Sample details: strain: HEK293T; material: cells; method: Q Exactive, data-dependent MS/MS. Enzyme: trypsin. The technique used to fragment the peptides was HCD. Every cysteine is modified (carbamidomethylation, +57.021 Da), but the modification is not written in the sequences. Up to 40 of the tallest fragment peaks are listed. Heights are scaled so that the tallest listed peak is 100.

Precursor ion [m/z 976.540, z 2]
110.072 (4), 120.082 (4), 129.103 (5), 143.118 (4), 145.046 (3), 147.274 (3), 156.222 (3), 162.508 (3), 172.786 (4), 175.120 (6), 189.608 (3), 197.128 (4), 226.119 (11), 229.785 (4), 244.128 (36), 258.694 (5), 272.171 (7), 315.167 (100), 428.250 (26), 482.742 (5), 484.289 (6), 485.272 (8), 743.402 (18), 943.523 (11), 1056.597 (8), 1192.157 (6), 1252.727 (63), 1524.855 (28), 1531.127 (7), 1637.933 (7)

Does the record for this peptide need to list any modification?
Yes. On the peptide: carbamylation on the N-terminus.

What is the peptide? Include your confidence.
[Carbamyl]-SIAIGSQPVLTVGTTHISK (strong, 90%)

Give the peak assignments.
imm H (110.072), y1-H2O (129.103), internal PV (197.128), b2-H2O (226.119), b2 (244.128), b3 (315.167), b4 (428.250), y4 (484.289), b5 (485.272), y7 (743.402), y9 (943.523), y10 (1056.597), y12 (1252.727), y15 (1524.855), y16 (1637.933)